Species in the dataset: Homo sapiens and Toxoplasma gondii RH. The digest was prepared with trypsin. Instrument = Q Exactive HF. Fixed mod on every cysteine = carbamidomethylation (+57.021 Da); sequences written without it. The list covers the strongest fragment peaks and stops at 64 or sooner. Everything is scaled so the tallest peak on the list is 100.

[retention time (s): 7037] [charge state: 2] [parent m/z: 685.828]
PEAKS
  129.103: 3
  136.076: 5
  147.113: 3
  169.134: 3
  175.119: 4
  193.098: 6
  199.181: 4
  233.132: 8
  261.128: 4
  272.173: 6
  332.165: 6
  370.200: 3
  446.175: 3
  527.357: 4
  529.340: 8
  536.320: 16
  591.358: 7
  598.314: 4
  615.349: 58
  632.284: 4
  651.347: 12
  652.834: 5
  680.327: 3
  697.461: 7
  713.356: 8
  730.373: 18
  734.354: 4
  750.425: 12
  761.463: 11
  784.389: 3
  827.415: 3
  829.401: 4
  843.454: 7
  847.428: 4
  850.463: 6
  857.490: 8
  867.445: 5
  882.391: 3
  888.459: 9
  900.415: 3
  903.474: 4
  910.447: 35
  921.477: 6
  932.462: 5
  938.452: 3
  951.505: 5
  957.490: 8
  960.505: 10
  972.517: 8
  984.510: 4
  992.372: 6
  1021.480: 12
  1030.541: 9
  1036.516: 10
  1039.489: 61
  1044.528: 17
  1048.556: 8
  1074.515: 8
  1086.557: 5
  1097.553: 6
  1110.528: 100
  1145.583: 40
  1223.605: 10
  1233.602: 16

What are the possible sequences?
M[Oxidation]LAECVDTFIR
Confidence: 99%

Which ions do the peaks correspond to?
175.119 (y1); 233.132 (a2); 261.128 (b2); 332.165 (b3); 536.320 (y4); 651.347 (y5); 910.447 (y7); 1021.480 (y8-18); 1039.489 (y8); 1110.528 (y9); 1223.605 (y10)

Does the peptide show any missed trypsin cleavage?
None present.